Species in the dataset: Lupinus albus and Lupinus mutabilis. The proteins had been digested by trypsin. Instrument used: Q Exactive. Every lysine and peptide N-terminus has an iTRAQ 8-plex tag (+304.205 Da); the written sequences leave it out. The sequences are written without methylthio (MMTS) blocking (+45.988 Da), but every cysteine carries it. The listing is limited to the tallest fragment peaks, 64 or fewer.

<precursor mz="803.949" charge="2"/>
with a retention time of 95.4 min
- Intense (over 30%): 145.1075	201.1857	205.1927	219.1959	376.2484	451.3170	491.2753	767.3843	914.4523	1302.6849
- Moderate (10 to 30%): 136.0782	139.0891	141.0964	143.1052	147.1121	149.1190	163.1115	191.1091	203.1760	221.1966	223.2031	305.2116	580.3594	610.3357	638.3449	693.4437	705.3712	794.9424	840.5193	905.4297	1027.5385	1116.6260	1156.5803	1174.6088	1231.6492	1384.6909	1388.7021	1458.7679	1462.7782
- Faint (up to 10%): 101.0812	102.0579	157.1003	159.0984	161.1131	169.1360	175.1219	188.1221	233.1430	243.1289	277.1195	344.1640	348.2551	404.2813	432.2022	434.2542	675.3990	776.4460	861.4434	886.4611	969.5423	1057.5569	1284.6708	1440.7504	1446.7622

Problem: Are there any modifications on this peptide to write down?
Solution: No, none.

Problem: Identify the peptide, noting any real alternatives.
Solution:
1. ADFEFLEK (confidence 0.99)

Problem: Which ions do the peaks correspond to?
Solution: 491.2753: b_2, 451.3170: y_1, 767.3843: b_4, 376.2484: b_1, 914.4523: b_5, 1156.5803: b_7, 1116.6260: y_6, 1027.5385: b_6, 305.2116: tag ion, 638.3449: b_3, 1231.6492: y_7, 580.3594: y_2, 840.5193: y_4, 794.9424: precursor-H2O²⁺, 693.4437: y_3, 886.4611: a_5, 348.2551: a_1

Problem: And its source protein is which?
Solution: Xylose isomerase (Lalb_Chr11g0072331, A0A6A5P624, Lupinus albus), residues 446 to 453.

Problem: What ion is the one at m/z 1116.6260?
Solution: Peak at m/z 1116.6260, assigned y_6: the last 6 residues (FEFLEK), charge 1+.

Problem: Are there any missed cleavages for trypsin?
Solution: No missed cleavages.

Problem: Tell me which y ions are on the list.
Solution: y1, y2, y3, y4, y6 and y7.